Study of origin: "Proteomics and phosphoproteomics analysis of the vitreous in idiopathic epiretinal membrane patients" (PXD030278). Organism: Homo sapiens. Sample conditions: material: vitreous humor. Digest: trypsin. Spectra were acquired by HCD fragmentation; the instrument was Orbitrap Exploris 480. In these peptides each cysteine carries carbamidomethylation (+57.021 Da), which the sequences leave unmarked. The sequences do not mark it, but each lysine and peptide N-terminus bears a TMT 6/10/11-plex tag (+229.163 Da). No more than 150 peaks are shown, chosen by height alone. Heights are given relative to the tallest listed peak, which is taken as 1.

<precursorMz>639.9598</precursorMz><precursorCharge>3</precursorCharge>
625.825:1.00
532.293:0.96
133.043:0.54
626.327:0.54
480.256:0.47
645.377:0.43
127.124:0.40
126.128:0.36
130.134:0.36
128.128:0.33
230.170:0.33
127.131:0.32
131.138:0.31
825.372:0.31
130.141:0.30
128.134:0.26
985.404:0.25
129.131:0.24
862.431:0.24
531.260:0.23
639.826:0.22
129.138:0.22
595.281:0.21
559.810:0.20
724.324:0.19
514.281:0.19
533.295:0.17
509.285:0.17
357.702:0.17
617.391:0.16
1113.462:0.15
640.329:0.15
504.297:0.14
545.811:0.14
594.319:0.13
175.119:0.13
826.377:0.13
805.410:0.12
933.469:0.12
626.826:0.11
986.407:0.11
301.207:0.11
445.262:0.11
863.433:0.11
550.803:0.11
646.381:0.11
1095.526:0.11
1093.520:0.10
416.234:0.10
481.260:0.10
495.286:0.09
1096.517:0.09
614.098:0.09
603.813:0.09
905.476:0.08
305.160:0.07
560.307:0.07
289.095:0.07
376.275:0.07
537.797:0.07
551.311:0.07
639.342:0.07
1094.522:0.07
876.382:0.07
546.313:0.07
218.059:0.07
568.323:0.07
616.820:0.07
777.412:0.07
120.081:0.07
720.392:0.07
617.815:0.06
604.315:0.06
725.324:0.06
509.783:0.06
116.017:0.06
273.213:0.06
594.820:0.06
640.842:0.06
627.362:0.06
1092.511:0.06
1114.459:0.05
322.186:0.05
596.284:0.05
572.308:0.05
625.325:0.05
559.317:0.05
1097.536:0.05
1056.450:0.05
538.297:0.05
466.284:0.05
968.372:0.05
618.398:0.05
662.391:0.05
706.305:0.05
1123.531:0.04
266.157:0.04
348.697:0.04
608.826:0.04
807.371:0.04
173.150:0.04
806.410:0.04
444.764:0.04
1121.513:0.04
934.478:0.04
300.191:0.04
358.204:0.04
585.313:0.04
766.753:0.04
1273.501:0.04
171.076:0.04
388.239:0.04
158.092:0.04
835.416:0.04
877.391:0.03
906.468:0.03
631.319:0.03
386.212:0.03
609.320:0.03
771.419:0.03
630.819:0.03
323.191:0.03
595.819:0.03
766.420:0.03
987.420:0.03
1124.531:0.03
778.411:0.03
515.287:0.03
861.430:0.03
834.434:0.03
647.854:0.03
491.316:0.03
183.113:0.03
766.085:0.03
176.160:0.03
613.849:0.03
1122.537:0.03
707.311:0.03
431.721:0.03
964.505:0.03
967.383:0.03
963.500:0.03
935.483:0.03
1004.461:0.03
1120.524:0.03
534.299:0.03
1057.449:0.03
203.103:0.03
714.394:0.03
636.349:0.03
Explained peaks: 175.119 (y1 +R); 322.186 (y2 +F); 480.256 (y4 +GT); 595.281 (y5 +D); 724.324 (y6 +E); 825.372 (y7 +T); 985.404 (y8 +C); 1056.450 (y9 +A); 1113.462 (y10 +G); 1273.501 (y11 +C); 301.207 (b1 +A); 388.239 (b2 +S); 445.262 (b3 +G); 532.293 (b4 +S); 645.377 (b5 +L); 805.410 (b6 +C); 862.431 (b7 +G); 933.469 (b8 +A); 158.092 (y1-NH3); 305.160 (y2-NH3); 807.371 (y7-H2O); 968.372 (y8-NH3); 514.281 (b4-H2O); 627.362 (b5-H2O); 273.213 (a1); 504.297 (a4); 777.412 (a6); 834.434 (a7); 905.476 (a8); 218.059 (int. CG); 289.095 (int. CGA); 120.081 (imm. F); 133.043 (imm. C(cam)); 230.170 (tag ion); 126.128 (tag reporter); 127.124 (tag reporter); 127.131 (tag reporter); 128.128 (tag reporter); 128.134 (tag reporter); 129.131 (tag reporter); 129.138 (tag reporter); 130.134 (tag reporter); 130.141 (tag reporter); 131.138 (tag reporter); 481.260 (y4+i); 515.287 (b4-H2O+i); 533.295 (b4+i); 534.299 (b4+2i); 596.284 (y5+i); 646.381 (b5+i); 725.324 (y6+i); 778.411 (a6+i); 806.410 (b6+i); 826.377 (y7+i); 863.433 (b7+i); 934.478 (b8+i); 935.483 (b8+2i); 986.407 (y8+i); 1057.449 (y9+i); 1114.459 (y10+i)
Peptide matches:
#1 ASGSLCGACTEDGTFR (prob. 99%)
PTMs: only the fixed ones
Formula: C74[13C]4H125N22[15N]O29S2
Calculated monoisotopic mass: 1916.8560 Da
Precursor mass error: +0.8 ppm
Matched intensity: 59%
Species: Homo sapiens
Precursor neutral mass: 1916.858 Da